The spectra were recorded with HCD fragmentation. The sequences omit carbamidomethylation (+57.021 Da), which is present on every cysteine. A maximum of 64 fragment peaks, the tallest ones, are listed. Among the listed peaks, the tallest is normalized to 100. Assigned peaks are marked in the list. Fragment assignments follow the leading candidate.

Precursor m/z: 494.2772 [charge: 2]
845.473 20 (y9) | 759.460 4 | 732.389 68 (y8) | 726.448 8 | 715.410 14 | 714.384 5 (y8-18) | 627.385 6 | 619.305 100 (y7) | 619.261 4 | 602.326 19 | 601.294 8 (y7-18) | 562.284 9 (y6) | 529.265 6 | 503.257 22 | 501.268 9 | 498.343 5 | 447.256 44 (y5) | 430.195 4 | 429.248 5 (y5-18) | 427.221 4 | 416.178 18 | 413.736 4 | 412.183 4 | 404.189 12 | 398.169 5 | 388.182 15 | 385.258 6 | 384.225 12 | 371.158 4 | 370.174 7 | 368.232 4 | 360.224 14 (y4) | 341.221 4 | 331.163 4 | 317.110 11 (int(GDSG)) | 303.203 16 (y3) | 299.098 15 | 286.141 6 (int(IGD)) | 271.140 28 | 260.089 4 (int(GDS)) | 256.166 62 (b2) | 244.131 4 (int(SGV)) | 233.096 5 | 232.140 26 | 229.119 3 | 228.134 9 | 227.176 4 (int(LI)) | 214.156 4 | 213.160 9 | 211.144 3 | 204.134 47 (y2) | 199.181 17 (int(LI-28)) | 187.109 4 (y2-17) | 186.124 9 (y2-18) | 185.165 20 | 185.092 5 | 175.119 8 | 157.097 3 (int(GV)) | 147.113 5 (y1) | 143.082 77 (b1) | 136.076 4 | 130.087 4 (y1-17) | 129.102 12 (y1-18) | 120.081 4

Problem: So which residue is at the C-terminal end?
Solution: Lysine (K).

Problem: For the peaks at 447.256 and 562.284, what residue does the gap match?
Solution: They sit 115.028 apart, and that matches aspartate (D) (residue mass 115.027).

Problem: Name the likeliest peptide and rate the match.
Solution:
1) [Carbamyl]-VLIGDSGVGK: 0.99